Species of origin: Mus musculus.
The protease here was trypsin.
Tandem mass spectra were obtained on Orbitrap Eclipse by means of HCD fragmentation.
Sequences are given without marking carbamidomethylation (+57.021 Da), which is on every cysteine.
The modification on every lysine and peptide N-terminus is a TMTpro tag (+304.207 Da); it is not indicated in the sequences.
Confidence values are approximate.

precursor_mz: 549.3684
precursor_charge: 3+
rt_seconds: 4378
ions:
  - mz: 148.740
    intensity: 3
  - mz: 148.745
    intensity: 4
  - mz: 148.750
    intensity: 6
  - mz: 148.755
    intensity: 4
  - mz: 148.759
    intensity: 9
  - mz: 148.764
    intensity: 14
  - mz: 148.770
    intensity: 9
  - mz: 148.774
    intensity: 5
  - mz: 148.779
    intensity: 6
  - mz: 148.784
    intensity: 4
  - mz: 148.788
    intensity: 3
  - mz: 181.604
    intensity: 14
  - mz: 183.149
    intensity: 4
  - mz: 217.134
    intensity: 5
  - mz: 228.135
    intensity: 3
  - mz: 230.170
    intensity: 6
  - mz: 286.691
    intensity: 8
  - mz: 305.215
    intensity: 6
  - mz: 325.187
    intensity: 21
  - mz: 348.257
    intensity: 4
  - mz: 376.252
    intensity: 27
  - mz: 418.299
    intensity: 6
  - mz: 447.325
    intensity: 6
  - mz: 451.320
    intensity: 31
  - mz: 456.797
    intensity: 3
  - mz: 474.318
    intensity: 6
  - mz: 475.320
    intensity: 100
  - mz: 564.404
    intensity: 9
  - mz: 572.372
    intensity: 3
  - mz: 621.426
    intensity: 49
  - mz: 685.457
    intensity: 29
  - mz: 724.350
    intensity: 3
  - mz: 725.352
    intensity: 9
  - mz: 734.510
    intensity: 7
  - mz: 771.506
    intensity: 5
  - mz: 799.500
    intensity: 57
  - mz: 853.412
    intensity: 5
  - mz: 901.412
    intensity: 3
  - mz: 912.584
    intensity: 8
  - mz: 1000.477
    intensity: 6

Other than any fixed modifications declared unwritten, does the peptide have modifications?
The answer is no.

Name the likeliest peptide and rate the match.
AVPLNLIGLK
Estimated probability: 99%

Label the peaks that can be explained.
  228.135 internal LN
  305.215 cleaved tag
  325.187 internal PLN
  348.257 a1
  376.252 b1
  447.325 a2
  451.320 y1
  475.320 b2
  564.404 y2
  572.372 b3
  621.426 y3
  685.457 b4
  734.510 y4
  771.506 a5
  799.500 b5
  912.584 b6

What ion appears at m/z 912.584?
The peak at m/z 912.584 is b6: the first 6 residues (AVPLNL), charge 1+.

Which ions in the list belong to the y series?
y1, y2, y3 and y4.

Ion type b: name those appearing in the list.
b1, b2, b3, b4, b5 and b6.

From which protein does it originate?
Phosphoserine aminotransferase (Psat1, Q99K85), residues 85 to 94.